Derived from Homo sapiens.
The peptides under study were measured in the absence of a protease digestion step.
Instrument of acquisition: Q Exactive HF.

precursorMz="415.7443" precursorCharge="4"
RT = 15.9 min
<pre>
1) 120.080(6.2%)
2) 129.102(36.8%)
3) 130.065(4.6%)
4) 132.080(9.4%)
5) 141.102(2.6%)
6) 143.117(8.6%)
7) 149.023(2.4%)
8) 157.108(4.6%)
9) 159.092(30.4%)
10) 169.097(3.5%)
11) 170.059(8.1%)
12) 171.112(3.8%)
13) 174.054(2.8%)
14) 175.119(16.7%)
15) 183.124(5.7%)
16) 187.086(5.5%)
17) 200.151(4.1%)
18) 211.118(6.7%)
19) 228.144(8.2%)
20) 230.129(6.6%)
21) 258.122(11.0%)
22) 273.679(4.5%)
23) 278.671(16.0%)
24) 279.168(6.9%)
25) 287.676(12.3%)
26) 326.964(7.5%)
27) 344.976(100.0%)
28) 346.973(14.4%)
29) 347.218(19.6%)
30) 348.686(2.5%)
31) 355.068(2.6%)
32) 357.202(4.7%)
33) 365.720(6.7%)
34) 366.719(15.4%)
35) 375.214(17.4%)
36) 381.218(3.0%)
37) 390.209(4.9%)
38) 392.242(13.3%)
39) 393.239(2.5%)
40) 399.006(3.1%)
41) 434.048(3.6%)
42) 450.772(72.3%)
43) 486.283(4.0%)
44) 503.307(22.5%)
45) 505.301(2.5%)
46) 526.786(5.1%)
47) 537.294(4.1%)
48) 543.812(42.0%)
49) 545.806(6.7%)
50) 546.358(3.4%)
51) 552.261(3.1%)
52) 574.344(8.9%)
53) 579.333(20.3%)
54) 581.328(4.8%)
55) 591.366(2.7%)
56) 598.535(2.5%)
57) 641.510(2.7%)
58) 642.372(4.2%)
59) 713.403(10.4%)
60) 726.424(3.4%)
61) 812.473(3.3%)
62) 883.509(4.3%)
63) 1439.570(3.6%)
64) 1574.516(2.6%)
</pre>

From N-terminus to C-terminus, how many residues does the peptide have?
Residue count: 14.

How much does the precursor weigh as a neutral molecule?
By the relation M = (m/z − 1.00728) × 4, M is 1658.948 Da.

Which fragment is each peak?
175.119  y1
390.209  y3
365.720  y6^2
450.772  y8^2
543.812  y9^2
228.144  b2
375.214  b3
503.307  b4
574.344  b5
287.676  b5^2
579.333  b10^2
157.108  y1-H2O
642.372  y5-NH3
713.403  y6-NH3
812.473  y7-NH3
883.509  y8-NH3
211.118  b2-NH3
357.202  b3-H2O
486.283  b4-NH3
278.671  b5-H2O^2
200.151  a2
347.218  a3
143.117  internal AV-CO
171.112  internal AV
230.129  internal AW-CO
258.122  internal AW
120.080  imm. F
159.092  imm. W

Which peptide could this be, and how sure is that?
#1 RAFKAWAVARLSQR, 0.99

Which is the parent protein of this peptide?
Albumin (ALB, P02768), residues 233 to 246.

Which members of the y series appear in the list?
y1, y3, y6, y8 and y9.

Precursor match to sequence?
Since the calculated m/z is 415.7443, the error works out to 0.0 ppm.